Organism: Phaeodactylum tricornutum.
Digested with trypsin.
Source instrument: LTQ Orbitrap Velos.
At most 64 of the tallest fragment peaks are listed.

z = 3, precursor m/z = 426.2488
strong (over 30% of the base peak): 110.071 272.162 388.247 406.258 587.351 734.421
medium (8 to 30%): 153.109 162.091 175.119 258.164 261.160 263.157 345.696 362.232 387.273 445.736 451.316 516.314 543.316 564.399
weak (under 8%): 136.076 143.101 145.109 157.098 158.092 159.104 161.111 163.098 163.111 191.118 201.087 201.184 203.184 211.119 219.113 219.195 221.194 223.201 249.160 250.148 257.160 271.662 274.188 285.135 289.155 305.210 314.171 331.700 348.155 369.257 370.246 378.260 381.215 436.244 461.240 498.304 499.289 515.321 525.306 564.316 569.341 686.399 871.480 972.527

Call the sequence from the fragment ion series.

The precursor m/z of 426.2488 at charge 3+ translates to a neutral mass of 1275.725 Da.

For the y series, read from the C-terminus and start from water plus a proton (19.018):
y1 175.119: +156.101 = R
y2 274.188: +99.069 = V
y3 387.273: +113.085 = L/I
y4 516.314: +129.041 = E
y5 587.351: +71.037 = A
y6 734.421: +147.070 = F
y7 871.480: +137.059 = H
MH+ - last y ion: 405.25 = T with the terminal +304.21

b series, N-terminal end first, starting from the mass of a proton (1.007):
b1 406.258: +405.251 = T with the terminal +304.21
b2 543.316: +137.058 = H

The peptide matched here is (itraq8)-THFAELVR; its mass is calculated as 1275.724 Da. Note that the steps do not separate L from I.

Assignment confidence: very strong, 99%
Assignments: 110.071 is Imm-H, 158.092 is y1-NH3, 175.119 is y1, 191.118 is FA-CO internal, 201.087 is AE internal, 219.113 is FA internal, 250.148 is y4-NH3++, 257.160 is y2-NH3, 263.157 is b2-H2O++, 272.162 is b2++, 274.188 is y2, 285.135 is HF internal, 305.210 is tag ion, 314.171 is AEL internal, 345.696 is b3++, 348.155 is FAE internal, 370.246 is y3-NH3, 378.260 is a1, 381.215 is b4++, 387.273 is y3, 406.258 is b1, 436.244 is y7++, 445.736 is b5++, 461.240 is FAEL internal, 498.304 is y4-H2O, 499.289 is y4-NH3, 515.321 is a2, 516.314 is y4, 525.306 is b2-H2O, 543.316 is b2, 569.341 is y5-H2O, 587.351 is y5, 734.421 is y6, 871.480 is y7